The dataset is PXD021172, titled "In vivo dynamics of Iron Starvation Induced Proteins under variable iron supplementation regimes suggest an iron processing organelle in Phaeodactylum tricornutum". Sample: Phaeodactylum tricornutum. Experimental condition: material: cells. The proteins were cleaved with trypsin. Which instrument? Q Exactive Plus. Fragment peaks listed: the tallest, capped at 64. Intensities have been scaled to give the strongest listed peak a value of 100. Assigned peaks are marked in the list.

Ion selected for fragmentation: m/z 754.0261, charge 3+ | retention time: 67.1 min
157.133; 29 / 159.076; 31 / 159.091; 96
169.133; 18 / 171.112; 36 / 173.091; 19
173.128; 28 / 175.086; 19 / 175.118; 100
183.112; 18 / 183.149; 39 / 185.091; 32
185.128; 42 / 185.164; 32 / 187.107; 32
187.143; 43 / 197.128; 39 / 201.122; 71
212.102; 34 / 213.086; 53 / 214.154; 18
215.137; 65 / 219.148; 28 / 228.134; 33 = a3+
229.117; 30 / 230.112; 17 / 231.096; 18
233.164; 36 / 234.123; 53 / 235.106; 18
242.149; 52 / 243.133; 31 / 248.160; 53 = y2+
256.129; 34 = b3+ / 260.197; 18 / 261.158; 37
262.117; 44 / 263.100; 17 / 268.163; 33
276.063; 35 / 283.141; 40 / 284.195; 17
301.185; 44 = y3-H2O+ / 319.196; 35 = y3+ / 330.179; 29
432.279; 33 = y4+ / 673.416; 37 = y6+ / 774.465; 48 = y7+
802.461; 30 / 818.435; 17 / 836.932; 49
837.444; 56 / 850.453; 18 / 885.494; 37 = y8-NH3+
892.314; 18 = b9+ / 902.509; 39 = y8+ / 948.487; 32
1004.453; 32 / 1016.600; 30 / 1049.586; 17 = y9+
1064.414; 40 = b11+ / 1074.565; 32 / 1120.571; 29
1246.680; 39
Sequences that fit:
- GPTGC[Carbamidomethyl]DPGQTAFFQTLQIATK with a sodium ion in place of a proton (+21.982 Da) (unlocalised) 40%
Observed mass: 2259.056 Da